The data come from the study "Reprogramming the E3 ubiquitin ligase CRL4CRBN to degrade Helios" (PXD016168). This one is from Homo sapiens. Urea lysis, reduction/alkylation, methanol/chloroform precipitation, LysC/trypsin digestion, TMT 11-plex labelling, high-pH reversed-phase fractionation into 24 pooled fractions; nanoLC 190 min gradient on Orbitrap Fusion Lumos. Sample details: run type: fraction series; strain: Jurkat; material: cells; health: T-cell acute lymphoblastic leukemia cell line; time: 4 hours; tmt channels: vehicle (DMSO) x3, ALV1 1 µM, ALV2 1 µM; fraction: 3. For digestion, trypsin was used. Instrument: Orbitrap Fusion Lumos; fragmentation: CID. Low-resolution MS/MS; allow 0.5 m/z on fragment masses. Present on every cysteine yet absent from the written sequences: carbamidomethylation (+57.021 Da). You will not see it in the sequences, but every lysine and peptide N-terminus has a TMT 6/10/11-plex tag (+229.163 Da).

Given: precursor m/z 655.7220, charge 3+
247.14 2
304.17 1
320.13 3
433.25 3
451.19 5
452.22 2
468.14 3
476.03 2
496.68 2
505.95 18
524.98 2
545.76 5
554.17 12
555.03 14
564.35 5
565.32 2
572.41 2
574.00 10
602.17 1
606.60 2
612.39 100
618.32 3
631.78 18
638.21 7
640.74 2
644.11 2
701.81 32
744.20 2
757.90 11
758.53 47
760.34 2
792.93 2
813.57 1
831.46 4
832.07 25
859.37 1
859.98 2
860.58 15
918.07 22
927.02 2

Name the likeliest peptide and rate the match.
SALALQHRPVVLFGDL
Estimated probability: 99%

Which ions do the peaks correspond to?
y2 at 247.14, y4 at 451.19, y5 at 564.35, y11++ at 640.74, b4 at 572.41, b8++ at 554.17, b11++ at 701.81, b12++ at 757.90, b12+++ at 505.95, b13++ at 831.46, b13+++ at 555.03, b14+++ at 574.00, b15+++ at 612.39, y4-H2O at 433.25, y11-H2O++ at 631.78